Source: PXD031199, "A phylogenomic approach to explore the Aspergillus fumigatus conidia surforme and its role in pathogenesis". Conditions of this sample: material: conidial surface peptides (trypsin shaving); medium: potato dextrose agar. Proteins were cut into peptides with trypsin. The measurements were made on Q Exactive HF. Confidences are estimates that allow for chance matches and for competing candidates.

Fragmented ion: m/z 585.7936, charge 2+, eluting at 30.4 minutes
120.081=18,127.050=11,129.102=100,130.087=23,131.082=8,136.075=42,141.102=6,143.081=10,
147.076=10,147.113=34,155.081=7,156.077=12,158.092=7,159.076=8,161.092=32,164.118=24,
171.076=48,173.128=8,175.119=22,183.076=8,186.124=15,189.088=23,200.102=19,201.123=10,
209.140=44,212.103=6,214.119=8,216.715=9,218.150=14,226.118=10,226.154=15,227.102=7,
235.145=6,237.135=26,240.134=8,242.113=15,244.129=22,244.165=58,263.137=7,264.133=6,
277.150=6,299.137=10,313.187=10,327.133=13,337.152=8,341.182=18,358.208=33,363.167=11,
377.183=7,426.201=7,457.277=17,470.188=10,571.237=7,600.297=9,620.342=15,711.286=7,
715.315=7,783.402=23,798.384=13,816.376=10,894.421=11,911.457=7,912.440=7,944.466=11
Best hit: TSAQYYVNPK
Confidence in the match: firm, 99%
Modifications: none; Elemental formula: C53H79N13O17; Calculated mass: 1169.5717 Da; Error: +0.8 ppm; Intensity explained: 51%; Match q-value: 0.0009; Observed mass: 1169.573 Da; Residues the ladder does not order: T1-S2
Fragment annotation: y1-H2O 129.102, y1-NH3 130.087, Y immonium 136.075, y1 147.113, a2 161.092, b2-H2O 171.076, b2 189.088, y2-H2O 226.154, b3-H2O 242.113, y2 244.165, y3-NH3 341.182, y3 358.208, internal AQY 363.167, internal YVN 377.183, internal YYV 426.201, y4 457.277, y5 620.342, y6 783.402, y7 911.457